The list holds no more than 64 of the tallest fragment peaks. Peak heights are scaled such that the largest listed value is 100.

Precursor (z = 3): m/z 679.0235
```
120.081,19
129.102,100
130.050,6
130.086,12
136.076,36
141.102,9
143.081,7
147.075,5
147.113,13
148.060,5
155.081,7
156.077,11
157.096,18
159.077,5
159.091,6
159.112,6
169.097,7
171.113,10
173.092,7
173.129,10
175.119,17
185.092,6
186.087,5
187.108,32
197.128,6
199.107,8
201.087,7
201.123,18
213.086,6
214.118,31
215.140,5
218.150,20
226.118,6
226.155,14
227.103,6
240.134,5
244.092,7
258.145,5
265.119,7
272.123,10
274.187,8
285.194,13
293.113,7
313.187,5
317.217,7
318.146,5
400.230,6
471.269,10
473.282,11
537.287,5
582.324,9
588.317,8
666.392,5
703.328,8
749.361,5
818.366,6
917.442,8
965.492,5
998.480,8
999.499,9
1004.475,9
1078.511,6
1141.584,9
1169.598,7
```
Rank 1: GVGVPKGEVAHSAEEAEAVAK
Estimated probability: 90%
Elemental formula: C87H143N25O31 | Theoretical neutral mass: 2034.0382 Da | Matched intensity: 38% | Bonds covered: 8 of 20 | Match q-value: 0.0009 | Termini: one end was not made by the enzyme
Labelled peaks:
129.102,a2
130.086,y1-NH3
147.113,y1
157.096,b2
159.112,y3^2
201.123,y2-NH3
214.118,b3
218.150,y2
272.123,int. AEA
313.187,b4
317.217,y3
582.324,int. PKGEVA
749.361,y15^2
1004.475,y10

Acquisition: Sample details: material: conidial surface peptides (trypsin shaving); medium: potato dextrose agar. Protein digestion was performed with trypsin. Instrument of acquisition: Q Exactive HF.